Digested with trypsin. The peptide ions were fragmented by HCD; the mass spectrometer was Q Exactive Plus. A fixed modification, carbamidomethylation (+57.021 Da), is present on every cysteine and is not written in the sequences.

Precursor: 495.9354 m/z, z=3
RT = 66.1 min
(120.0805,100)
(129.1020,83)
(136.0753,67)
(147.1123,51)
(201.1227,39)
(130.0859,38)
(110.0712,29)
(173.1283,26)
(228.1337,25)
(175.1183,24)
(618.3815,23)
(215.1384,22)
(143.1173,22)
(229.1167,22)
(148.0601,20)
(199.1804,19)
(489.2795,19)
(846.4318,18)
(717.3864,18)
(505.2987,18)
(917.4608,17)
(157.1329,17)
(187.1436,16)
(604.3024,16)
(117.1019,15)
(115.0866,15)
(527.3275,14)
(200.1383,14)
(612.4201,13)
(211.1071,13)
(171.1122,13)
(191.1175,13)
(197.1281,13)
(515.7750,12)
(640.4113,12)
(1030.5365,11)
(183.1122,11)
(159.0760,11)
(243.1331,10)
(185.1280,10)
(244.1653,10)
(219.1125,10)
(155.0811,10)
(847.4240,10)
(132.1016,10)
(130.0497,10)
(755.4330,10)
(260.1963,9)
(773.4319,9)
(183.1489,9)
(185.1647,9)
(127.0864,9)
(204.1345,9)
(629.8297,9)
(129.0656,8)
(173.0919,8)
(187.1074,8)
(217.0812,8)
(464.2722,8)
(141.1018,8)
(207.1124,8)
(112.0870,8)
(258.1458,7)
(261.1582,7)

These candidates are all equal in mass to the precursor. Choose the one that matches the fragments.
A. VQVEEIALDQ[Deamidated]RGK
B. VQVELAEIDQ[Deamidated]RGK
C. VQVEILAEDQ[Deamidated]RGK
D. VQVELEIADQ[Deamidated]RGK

B, sequence VQVELAEIDQ[Deamidated]RGK.

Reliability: secure
Explained peaks:
y1 +K 147.1123
y2 +G 204.1345
y4 +Q[Deamidated]R 489.2795
y5 +D 604.3024
y6 +I 717.3864
y7 +E 846.4318
y8 +A 917.4608
y9 +L 1030.5365
y9(2+) 515.7750
y11(2+) +VE 629.8297
b2 +VQ 228.1337
y1-H2O 129.1020
y1-NH3 130.0859
y2-NH3 187.1074
b2-NH3 211.1071
a2 200.1383
imm R-NH3 112.0870